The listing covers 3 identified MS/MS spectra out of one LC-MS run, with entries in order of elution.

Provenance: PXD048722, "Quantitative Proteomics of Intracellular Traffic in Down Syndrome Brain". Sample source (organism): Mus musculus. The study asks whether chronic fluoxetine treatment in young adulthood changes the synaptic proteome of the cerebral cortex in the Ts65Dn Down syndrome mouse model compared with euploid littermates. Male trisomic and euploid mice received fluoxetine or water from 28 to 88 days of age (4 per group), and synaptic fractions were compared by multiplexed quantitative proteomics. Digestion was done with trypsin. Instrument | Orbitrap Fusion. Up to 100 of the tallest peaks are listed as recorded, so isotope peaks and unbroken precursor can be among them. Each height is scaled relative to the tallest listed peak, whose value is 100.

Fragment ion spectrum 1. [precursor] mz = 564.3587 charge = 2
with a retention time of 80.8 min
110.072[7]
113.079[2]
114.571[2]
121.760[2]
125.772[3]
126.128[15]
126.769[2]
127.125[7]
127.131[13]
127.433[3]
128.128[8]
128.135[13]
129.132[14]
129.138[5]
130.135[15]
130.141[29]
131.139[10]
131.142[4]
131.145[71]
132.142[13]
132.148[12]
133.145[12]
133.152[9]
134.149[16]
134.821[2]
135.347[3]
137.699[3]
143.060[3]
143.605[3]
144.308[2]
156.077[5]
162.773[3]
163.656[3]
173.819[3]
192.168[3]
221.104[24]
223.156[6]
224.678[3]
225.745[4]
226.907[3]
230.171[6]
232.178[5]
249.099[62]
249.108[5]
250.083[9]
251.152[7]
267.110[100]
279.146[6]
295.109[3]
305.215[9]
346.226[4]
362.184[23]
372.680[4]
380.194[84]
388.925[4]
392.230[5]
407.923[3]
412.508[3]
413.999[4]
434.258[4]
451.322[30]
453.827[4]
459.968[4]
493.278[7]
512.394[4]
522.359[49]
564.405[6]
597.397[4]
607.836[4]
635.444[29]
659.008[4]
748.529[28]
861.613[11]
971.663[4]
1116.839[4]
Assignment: EHLLLAK[TMTpro] - 0.98
Formula: C46[13C]7H91N11[15N]2O13
Mass error: -0.6 ppm
Explained intensity: 80%
Bonds covered: 5 of 6
Species: Mus musculus
Ion assignments:
immonium H 110.072
reporter ion 126.128
reporter ion 127.125
reporter ion 127.131
reporter ion 128.128
reporter ion 128.135
reporter ion 129.132
reporter ion 129.138
reporter ion 130.135
reporter ion 130.141
reporter ion 131.139
reporter ion 131.142
reporter ion 131.145
reporter ion 132.142
reporter ion 132.148
reporter ion 133.145
reporter ion 133.152
reporter ion 134.149
internal HL-CO 223.156
b2-H2O+ 249.099
internal HL 251.152
b2+ 267.110
whole tag 305.215
b3-H2O+ 362.184
b3+ 380.194
y1+ 451.322
b4+ 493.278
y2+ 522.359
y3+ 635.444
y4+ 748.529
y5+ 861.613

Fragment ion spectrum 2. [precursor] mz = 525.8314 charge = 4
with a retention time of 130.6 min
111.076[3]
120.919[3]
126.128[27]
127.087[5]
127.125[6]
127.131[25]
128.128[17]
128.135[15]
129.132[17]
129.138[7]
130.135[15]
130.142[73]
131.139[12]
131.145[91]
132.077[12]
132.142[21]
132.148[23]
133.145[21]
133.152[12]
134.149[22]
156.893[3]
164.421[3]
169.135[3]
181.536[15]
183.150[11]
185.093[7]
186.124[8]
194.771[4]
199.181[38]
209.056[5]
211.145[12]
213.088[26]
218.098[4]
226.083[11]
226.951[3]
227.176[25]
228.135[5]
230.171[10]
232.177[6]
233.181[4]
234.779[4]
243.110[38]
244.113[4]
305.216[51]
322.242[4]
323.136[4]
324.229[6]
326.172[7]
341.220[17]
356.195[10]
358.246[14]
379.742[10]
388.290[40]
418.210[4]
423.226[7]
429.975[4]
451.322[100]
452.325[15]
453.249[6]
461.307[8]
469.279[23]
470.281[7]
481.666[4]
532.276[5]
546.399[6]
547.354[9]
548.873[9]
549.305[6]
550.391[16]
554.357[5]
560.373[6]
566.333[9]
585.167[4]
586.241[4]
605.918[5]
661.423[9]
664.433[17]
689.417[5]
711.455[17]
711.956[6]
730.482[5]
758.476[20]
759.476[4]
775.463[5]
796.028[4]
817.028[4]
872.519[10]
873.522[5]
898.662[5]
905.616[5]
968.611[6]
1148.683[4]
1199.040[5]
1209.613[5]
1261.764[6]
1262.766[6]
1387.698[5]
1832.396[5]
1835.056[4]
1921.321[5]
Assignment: LINQPLPDLK[TMTpro]NVK[TMTpro] - 0.99
Formula: C84[13C]14H168N20[15N]4O25
Mass error: +0.1 ppm
Explained intensity: 67%
Bonds covered: 9 of 12
Species: Mus musculus
Ion assignments:
reporter ion 126.128
reporter ion 127.125
reporter ion 127.131
reporter ion 128.128
reporter ion 128.135
reporter ion 129.132
reporter ion 129.138
reporter ion 130.135
reporter ion 130.142
reporter ion 131.139
reporter ion 131.145
reporter ion 132.142
reporter ion 132.148
reporter ion 133.145
reporter ion 133.152
reporter ion 134.149
a2+ 199.181
b2+ 227.176
whole tag 305.216
internal LPD 326.172
b3+ 341.220
internal INQ 356.195
internal PLPD 423.226
y1+ 451.322
y1+ iso1 452.325
internal INQP 453.249
b4+ 469.279
b4+ iso1 470.281
y4++ 548.873
b5-NH3+ 549.305
y2+ 550.391
b5+ 566.333
internal DLK[TMTpro] 661.423
y3+ 664.433
y7++ 711.455
y7++ iso1 711.956
internal PDLK[TMTpro] 758.476
internal PDLK[TMTpro] iso1 759.476
internal DLK[TMTpro]N 775.463
internal PDLK[TMTpro]N 872.519
internal PDLK[TMTpro]N iso1 873.522
internal PLPDLK[TMTpro] 968.611

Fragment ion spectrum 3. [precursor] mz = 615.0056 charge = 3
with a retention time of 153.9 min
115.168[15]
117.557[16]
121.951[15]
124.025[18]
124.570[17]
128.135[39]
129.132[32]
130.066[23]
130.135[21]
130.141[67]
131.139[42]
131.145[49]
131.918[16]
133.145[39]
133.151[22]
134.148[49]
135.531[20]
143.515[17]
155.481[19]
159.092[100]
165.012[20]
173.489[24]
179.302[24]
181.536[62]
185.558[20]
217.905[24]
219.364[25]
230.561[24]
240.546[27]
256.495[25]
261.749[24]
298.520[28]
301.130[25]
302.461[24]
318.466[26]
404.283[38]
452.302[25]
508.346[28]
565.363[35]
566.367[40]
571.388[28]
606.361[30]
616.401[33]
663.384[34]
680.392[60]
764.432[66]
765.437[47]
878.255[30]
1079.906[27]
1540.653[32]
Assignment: [TMTpro]-VCVGTWNVN[Deamidated]GGK[TMTpro] - 0.90
Formula: C69[13C]14H133N17[15N]4O23S
Mass error: -0.3 ppm
Explained intensity: 50%
Bonds covered: 7 of 11
Species: Mus musculus
Ion assignments:
reporter ion 128.135
reporter ion 129.132
reporter ion 130.135
reporter ion 130.141
reporter ion 131.139
reporter ion 131.145
reporter ion 133.145
reporter ion 133.151
reporter ion 134.148
immonium W 159.092
b1+ 404.283
y2+ 508.346
y3+ 565.363
b3+ 606.361
b4+ 663.384
y4+ 680.392
b5+ 764.432
b5+ iso1 765.437